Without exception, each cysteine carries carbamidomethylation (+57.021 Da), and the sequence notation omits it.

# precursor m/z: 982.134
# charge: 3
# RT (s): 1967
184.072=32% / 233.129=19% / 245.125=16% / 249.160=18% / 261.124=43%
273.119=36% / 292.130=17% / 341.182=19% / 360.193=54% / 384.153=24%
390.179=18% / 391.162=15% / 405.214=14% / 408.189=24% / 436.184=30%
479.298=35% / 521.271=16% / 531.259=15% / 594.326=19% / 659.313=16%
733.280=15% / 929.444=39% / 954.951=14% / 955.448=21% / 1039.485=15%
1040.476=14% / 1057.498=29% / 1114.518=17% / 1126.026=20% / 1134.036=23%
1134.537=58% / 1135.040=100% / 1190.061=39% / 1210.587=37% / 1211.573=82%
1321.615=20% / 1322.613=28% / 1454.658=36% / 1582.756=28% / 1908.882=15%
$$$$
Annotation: 479.298 -> y4, 594.326 -> y5, 929.444 -> y8, 1057.498 -> y9, 1114.518 -> y10, 1211.573 -> y11, 1454.658 -> y13, 1582.756 -> y14, 1908.882 -> y16, 954.951 -> y16^2+, 1134.537 -> y19^2+, 273.119 -> b4, 436.184 -> b5, 1039.485 -> y9-18, 1040.476 -> y9-17, 1321.615 -> y12-18, 1322.613 -> y12-17, 1126.026 -> y19-17^2+, 1190.061 -> y20-17^2+, 184.072 -> b3-18, 531.259 -> b6-18, 659.313 -> b7-18, 245.125 -> a4, 408.189 -> a5, 233.129 -> internal PY-28, 261.124 -> internal PY, 292.130 -> internal QY, 360.193 -> internal PYV, 405.214 -> internal YLQ, 955.448 -> y16^2+ iso1, 1135.040 -> y19^2+ iso1
Proposed peptide: GSGAYLQPYVYYKDQPGQYGN[+0.9840]DFGKK (prob. 90%)
Chemical formula: C136H190N32O42
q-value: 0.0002
Protein: Hypothetical lipoprotein (Fjoh_3186, A5FF13)

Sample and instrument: Taxon: Flavobacterium johnsoniae UW101. Conditions of this sample: strain: UW101; extract: SDS-PAGE gel bands, trypsin digest. Digestion protease: trypsin. The spectra were recorded on Orbitrap Fusion Lumos.